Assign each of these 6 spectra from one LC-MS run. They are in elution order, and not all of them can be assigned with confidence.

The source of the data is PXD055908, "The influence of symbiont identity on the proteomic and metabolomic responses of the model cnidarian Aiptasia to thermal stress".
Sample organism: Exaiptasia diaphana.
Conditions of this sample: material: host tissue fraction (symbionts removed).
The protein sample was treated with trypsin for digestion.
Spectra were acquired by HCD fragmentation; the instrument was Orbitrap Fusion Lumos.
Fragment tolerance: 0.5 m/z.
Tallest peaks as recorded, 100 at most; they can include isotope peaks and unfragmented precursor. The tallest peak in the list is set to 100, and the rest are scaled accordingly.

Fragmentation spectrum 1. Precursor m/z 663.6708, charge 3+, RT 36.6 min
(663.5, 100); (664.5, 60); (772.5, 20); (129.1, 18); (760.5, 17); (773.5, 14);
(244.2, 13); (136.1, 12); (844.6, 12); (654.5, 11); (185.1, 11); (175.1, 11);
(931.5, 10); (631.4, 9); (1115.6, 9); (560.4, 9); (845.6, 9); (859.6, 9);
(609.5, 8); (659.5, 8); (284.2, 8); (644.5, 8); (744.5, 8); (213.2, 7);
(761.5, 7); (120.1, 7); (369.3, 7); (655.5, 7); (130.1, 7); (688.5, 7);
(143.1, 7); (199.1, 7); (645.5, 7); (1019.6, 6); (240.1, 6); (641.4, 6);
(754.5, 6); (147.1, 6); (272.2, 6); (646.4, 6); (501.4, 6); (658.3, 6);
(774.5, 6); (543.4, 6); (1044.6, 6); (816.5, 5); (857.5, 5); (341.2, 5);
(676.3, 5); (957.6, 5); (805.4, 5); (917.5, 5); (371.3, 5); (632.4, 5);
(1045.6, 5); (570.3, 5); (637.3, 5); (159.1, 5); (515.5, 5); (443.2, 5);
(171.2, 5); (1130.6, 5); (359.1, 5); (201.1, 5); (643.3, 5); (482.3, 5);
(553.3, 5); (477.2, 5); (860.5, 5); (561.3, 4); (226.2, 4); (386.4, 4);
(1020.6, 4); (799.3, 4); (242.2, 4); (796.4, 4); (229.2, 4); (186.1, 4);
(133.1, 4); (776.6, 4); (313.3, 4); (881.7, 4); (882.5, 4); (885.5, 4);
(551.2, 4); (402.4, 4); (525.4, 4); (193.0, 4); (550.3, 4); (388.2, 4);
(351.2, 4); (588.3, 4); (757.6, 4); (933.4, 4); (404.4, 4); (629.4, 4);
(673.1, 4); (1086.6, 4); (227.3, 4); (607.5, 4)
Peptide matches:
  (+57.02)-KSDIASLPTC(+57.02)VEATTNPK [0.60]
  KSD(+57.02)IASLPTC(+57.02)VEATTNPK [0.10]
Localization is not certain.
Fragment annotation (top candidate):
129.1: y1-H2O
147.1: y1
226.2: y2-H2O
244.2: y2
341.2: y3-NH3
388.2: b3
560.4: y5
561.3: y5 isotope
609.5: y11++
631.4: y6
632.4: y6 isotope
641.4: b6-H2O
659.5: b6
754.5: b7-H2O
760.5: y7
761.5: y7 isotope
772.5: b7
816.5: b15++
859.6: y8
860.5: y8 isotope
1019.6: y9
1020.6: y9 isotope
1130.6: b10

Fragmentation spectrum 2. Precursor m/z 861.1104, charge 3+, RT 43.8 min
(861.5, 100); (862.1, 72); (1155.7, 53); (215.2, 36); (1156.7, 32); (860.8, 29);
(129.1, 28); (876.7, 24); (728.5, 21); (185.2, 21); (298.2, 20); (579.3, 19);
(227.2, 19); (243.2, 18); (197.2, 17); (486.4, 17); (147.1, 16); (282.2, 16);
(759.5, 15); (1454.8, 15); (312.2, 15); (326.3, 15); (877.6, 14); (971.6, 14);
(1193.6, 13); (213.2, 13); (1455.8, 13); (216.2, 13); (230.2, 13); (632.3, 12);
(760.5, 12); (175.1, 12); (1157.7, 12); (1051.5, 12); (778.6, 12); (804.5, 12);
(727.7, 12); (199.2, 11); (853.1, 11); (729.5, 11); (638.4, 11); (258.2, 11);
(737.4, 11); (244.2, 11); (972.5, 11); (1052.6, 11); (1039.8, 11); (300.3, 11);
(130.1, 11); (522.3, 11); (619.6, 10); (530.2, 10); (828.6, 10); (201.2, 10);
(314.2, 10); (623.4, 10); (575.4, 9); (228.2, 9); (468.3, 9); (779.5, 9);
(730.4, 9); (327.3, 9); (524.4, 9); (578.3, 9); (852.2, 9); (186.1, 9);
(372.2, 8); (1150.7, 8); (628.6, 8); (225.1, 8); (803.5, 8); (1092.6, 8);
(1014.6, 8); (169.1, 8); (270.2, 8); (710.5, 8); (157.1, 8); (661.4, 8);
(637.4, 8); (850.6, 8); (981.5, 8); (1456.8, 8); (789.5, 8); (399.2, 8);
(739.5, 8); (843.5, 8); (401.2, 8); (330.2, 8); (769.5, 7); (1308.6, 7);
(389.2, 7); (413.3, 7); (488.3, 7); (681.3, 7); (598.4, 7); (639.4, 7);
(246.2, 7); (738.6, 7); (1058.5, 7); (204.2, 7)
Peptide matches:
  EISSSPEVPVTPTTPSPDALSANKR picked at isotope +1 [0.99]
Fragment annotation:
175.1: y1
215.2: a2
243.2: b2
312.2: b3-H2O
330.2: b3
486.4: y9++
488.3: y4
575.4: y5
578.3: y11++
759.5: y7
778.6: y15++
876.7: y17++
971.6: y9
972.5: y9 isotope
1058.5: y10
1155.7: y11
1156.7: y11 isotope
1454.8: y14
1455.8: y14 isotope

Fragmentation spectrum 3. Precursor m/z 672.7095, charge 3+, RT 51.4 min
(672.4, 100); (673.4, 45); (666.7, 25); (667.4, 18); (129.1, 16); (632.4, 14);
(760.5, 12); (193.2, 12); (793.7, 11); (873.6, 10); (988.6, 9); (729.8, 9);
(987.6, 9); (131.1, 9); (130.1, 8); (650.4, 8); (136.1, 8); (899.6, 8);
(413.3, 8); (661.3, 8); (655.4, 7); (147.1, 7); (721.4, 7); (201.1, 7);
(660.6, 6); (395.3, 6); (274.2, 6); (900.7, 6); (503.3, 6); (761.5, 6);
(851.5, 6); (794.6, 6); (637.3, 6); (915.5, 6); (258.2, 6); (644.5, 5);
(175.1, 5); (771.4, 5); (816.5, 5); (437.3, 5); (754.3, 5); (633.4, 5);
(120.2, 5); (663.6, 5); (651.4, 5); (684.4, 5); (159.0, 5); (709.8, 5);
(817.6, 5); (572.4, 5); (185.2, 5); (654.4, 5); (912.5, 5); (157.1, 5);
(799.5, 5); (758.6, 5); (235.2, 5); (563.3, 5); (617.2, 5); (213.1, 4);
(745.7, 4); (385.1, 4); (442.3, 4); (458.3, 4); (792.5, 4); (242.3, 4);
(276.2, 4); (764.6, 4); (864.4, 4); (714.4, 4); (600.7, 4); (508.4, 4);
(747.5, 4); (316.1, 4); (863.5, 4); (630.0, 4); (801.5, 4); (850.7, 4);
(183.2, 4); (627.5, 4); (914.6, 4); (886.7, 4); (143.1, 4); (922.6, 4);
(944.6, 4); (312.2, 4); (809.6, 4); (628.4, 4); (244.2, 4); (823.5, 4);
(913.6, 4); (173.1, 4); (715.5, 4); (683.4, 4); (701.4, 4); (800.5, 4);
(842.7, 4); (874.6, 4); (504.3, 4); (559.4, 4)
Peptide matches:
  QSTLKEEIVNLKEQLSR picked at isotope +1 [0.95]
Fragment annotation:
175.1: y1
503.3: y4
600.7: y10++
632.4: y5
633.4: y5 isotope
666.7: precursor-H2O+++
729.8: y12++
760.5: y6
761.5: y6 isotope
793.7: y13++
799.5: b7-NH3
816.5: b7
873.6: y7
874.6: y7 isotope
987.6: y8

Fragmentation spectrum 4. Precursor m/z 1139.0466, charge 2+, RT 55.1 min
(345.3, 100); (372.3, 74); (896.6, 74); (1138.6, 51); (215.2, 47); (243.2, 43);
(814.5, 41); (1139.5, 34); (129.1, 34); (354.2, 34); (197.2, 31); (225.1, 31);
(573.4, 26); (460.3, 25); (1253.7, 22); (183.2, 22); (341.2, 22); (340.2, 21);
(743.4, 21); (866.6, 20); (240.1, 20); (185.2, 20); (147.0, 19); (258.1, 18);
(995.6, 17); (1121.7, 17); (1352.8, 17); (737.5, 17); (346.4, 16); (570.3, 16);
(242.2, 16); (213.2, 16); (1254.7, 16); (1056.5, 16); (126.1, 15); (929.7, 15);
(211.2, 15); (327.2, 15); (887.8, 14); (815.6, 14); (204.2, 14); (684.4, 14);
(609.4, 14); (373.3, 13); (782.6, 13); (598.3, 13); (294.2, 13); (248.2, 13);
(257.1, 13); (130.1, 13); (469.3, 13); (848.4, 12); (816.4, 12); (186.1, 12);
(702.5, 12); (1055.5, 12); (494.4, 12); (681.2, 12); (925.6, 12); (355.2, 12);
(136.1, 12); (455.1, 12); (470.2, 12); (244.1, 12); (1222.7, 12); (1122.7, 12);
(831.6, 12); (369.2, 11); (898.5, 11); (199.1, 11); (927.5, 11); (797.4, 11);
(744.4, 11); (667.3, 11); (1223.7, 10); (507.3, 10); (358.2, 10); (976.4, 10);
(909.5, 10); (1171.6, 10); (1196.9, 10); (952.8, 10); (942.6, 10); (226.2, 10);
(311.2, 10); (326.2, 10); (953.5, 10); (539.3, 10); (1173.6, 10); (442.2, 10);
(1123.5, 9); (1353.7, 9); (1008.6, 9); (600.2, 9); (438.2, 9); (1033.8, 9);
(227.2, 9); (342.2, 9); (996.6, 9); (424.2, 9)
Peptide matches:
  EIEIPIEDDNIEEKDEAFK picked at isotope +1 [0.99]
Fragment annotation:
129.1: y1-H2O
215.2: a2
225.1: b2-H2O
243.2: b2
294.2: y2
354.2: b3-H2O
372.3: b3
373.3: b3 isotope
494.4: y4
609.4: y5
737.5: y6
866.6: y7
896.6: y15++
995.6: y8
996.6: y8 isotope
1222.7: y10
1223.7: y10 isotope

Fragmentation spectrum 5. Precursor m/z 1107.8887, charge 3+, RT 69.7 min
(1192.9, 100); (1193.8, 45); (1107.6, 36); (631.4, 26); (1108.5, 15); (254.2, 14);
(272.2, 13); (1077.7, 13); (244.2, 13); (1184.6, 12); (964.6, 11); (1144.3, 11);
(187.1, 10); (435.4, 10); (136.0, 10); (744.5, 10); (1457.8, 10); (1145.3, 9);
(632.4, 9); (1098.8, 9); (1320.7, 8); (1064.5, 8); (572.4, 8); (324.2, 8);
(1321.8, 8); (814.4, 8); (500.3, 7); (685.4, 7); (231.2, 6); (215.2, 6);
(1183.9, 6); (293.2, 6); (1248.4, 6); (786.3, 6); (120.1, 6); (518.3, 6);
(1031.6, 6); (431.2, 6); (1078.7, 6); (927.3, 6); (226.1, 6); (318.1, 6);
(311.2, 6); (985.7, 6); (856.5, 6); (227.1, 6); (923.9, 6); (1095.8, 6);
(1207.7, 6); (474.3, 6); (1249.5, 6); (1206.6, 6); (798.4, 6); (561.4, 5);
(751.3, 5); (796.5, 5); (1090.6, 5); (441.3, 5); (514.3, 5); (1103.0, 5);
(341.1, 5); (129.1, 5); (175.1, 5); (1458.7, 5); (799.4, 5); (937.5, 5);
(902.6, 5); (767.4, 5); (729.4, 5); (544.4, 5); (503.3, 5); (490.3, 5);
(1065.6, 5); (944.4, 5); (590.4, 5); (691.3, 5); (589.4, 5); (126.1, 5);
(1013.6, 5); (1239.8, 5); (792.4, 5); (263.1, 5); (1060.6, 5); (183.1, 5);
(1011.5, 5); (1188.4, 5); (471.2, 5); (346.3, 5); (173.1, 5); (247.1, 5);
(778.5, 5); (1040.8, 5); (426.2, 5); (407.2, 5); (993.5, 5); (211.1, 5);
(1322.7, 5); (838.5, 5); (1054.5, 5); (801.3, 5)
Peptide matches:
  ATVYTASNEPPEFTIELHNELGYLPVYPR picked at isotope +1 [0.98]
Fragment annotation:
120.1: F immonium
136.0: Y immonium
173.1: b2
175.1: y1
244.2: a3
254.2: b3-H2O or y2-H2O
272.2: y2 or b3
435.4: y3 or b4
518.3: b5-H2O
589.4: b6-H2O
631.4: y5
632.4: y5 isotope
744.5: y6
937.5: b9
964.6: y8
1060.6: y9-NH3
1077.7: y9
1078.7: y9 isotope
1095.8: y18++
1144.3: y19++
1192.9: y20++
1206.6: y10
1207.7: b22++
1320.7: y11
1321.8: y11 isotope
1457.8: y12
1458.7: y12 isotope

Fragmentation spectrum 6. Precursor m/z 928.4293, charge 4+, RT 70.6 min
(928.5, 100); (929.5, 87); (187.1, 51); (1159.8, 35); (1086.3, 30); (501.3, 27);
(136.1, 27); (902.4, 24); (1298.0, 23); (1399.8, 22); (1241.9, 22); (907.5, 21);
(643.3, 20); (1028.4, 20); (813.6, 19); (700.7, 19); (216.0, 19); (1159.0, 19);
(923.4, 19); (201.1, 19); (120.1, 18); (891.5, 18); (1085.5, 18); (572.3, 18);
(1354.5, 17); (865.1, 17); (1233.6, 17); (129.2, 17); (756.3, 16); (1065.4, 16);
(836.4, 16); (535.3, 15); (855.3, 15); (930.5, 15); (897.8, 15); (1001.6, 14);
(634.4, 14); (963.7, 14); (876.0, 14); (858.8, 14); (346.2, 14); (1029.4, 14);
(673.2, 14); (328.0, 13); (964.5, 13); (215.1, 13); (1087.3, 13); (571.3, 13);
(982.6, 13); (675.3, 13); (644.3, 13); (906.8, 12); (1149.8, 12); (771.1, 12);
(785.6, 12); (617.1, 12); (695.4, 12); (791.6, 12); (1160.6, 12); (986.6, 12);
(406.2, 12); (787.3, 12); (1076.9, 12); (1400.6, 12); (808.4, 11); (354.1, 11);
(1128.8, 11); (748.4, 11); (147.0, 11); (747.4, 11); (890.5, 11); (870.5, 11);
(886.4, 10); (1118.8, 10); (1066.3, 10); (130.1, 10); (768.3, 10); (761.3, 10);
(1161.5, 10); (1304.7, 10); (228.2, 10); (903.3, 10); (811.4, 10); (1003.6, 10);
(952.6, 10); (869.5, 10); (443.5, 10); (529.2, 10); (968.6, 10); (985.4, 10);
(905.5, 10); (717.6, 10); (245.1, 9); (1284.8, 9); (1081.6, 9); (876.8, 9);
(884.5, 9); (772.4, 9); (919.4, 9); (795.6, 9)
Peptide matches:
  TLNTEDETVLNYFDELEFHPEHIDISSDTSAK picked at isotope +1 [0.65]
  TLNTEDETVLN(+0.98)YFDELEFHPEHIDISSDTSAK [0.20]
A deamidated peptide is hard to tell from a heavier isotope of the unmodified one.
Fragment annotation (top candidate):
120.1: F immonium
129.2: y1-H2O
136.1: Y immonium
147.0: y1
187.1: a2
215.1: b2
406.2: y4
695.4: y7
808.4: y8
905.5: y9-H2O
906.8: y16++
923.4: y9
963.7: y17++
985.4: b9-H2O
1003.6: b9
1028.4: y18++
1085.5: y19++
1159.0: y20++
1298.0: y22++
1354.5: y23++
1399.8: y13
1400.6: y13 isotope